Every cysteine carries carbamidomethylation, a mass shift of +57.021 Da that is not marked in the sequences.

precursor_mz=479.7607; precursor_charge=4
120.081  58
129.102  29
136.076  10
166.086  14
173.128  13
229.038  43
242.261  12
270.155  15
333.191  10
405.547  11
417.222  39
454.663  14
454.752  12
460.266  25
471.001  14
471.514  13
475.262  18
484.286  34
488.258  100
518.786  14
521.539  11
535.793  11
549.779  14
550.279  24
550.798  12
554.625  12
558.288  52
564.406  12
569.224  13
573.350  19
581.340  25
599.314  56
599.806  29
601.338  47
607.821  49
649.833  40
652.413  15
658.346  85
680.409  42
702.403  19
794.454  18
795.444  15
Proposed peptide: (ac)-ARFALTVVRHGETRFN, fairly high
Backbone bonds with an ion: 6 of 15
Source protein: Fructose-2,6-bisphosphatase TIGAR (TIGAR, Q9NQ88)
Position in protein: 2-17
Organism: Homo sapiens
Stretches of unproven order: A1-R2, V8-N16
Ion assignments: y9(2+) 558.288 | y10(2+) 607.821 | y10(3+) 405.547 | y11(2+) 658.346 | b2 270.155 | b3 417.222 | b4 488.258 | b5 601.338 | b6 702.403 | y9-NH3(2+) 549.779 | y10-NH3(2+) 599.314 | y11-NH3(2+) 649.833 | a4 460.266 | a5 573.350 | prec-H2O(4+) 475.262 | imm F 120.081

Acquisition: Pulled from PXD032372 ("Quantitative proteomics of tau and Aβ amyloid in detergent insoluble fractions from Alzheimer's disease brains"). Species sampled: Homo sapiens. Sample details: material: frontal cortex; clinical group: Alzheimer's disease. Digested with Lys-N. Mass spectrometer Orbitrap Eclipse, fragmentation HCD.